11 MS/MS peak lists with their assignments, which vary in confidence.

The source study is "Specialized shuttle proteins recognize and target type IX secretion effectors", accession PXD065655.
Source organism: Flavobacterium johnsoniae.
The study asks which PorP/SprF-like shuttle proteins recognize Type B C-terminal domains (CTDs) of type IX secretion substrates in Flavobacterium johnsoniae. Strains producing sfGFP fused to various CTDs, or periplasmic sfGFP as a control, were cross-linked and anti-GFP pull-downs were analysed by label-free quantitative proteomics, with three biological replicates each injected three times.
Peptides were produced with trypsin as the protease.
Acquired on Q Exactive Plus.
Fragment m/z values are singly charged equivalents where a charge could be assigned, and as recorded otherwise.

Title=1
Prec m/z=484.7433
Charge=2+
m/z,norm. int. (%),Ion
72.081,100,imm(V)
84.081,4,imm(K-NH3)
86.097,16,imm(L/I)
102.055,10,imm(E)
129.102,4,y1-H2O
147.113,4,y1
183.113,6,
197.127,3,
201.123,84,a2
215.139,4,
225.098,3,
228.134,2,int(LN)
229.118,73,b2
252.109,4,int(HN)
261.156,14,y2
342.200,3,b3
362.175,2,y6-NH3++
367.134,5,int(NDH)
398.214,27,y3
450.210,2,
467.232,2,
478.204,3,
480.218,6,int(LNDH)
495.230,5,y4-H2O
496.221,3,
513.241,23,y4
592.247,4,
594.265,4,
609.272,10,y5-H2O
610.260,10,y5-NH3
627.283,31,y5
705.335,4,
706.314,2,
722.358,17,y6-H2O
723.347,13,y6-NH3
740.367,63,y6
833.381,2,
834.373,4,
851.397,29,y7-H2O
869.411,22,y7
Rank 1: VELNDHNK (confident)

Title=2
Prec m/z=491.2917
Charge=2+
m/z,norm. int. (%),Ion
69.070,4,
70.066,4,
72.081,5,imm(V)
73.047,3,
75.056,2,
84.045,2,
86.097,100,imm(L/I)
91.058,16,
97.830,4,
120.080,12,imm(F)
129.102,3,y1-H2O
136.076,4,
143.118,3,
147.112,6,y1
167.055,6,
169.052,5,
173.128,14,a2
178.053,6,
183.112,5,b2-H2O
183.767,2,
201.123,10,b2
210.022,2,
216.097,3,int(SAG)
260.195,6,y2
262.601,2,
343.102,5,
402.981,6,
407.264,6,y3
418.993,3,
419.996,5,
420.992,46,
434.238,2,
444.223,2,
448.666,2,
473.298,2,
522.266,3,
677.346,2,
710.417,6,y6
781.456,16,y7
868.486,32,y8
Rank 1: ISAGFVFIK (confident)

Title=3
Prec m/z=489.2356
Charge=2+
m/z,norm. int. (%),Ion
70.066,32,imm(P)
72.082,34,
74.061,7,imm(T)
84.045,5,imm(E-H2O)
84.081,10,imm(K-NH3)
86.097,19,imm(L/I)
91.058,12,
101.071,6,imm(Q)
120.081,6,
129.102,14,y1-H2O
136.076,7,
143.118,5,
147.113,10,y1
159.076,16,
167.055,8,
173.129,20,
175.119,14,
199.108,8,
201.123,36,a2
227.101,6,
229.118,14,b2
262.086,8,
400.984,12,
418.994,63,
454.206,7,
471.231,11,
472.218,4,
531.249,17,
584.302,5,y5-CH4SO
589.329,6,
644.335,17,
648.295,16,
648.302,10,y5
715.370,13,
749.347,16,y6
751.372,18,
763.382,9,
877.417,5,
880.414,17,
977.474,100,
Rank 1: DITPEM[+15.9949]QK (probable)

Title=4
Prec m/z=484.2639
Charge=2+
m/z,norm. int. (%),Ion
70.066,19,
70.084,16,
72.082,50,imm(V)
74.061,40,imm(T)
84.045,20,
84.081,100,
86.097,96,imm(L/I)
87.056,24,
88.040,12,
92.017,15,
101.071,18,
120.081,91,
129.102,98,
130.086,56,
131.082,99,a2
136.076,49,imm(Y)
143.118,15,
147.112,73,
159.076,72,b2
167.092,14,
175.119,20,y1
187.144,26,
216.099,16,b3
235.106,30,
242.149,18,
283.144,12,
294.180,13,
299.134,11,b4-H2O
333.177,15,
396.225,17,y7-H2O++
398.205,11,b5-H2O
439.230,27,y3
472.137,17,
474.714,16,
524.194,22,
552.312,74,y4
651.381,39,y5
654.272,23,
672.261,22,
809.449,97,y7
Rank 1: SAGTVLTYR (confident)

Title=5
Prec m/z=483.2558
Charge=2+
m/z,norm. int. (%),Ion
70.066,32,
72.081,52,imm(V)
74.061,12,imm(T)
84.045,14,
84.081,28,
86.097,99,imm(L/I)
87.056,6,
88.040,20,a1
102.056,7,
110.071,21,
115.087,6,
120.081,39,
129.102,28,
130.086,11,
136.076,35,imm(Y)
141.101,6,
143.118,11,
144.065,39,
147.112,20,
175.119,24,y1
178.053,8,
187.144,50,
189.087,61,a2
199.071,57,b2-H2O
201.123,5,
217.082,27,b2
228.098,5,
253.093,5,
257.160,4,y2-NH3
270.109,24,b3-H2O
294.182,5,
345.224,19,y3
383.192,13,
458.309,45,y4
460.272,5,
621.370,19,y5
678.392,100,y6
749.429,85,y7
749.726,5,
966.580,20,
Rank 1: DTAGYLAVR (confident)

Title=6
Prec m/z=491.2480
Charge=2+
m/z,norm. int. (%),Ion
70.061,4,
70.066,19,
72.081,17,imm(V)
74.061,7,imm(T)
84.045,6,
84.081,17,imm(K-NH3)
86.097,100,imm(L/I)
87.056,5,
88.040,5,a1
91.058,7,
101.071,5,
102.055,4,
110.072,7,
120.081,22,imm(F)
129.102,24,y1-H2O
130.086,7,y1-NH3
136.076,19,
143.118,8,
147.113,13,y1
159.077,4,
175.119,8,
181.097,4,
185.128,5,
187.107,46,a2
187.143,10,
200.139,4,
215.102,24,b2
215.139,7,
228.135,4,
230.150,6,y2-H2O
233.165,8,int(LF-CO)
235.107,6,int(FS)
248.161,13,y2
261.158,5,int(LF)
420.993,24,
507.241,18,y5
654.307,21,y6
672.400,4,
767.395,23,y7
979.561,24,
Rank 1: DVLFSGDTK (confident)

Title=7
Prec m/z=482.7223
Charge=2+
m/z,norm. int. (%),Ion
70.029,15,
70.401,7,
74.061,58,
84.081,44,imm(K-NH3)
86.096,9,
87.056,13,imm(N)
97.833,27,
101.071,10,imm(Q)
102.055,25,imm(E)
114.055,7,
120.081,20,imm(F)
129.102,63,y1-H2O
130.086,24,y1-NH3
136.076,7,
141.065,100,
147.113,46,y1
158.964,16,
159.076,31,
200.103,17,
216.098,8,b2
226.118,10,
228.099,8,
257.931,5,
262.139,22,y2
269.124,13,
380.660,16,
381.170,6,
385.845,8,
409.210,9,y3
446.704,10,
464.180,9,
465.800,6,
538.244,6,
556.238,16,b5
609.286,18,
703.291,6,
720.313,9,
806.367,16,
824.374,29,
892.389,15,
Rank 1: SQENPFDK (probable)

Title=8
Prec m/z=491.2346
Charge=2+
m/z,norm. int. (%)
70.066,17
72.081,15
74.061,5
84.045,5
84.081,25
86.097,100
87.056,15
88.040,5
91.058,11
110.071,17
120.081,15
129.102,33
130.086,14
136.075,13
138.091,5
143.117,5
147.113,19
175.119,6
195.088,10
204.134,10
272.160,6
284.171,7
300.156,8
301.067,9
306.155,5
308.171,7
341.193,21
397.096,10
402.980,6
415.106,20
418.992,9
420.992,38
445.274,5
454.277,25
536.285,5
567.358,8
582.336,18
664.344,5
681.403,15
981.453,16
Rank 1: unassigned

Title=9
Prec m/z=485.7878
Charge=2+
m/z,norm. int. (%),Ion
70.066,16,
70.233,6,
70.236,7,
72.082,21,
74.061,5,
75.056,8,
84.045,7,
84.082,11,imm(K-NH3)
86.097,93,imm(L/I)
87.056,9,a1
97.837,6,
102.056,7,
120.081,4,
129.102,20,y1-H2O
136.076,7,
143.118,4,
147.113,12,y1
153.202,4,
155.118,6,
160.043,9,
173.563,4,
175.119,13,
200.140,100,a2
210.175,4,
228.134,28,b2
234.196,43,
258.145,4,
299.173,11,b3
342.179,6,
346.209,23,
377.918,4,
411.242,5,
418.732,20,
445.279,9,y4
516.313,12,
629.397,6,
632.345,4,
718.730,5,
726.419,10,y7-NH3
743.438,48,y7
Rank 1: NLANIINAK (possible)

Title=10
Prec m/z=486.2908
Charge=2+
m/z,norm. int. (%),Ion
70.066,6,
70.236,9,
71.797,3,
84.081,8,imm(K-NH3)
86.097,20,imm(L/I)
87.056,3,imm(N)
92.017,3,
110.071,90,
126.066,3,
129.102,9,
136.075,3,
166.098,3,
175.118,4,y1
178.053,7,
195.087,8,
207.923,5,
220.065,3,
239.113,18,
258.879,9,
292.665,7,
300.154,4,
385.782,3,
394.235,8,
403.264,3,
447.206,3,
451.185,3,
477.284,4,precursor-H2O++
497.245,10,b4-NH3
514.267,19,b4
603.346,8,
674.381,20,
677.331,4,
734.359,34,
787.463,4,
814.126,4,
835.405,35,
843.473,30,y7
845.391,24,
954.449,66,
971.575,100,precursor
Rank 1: KRDNIAVR (possible)

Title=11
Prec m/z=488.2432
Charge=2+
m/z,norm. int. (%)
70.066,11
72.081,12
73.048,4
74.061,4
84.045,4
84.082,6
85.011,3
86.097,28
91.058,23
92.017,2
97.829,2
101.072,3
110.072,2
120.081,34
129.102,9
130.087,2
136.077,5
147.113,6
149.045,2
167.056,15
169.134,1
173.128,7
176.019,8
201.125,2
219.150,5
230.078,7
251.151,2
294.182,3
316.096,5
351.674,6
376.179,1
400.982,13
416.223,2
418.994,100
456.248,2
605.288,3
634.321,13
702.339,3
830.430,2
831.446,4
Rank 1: no reliable match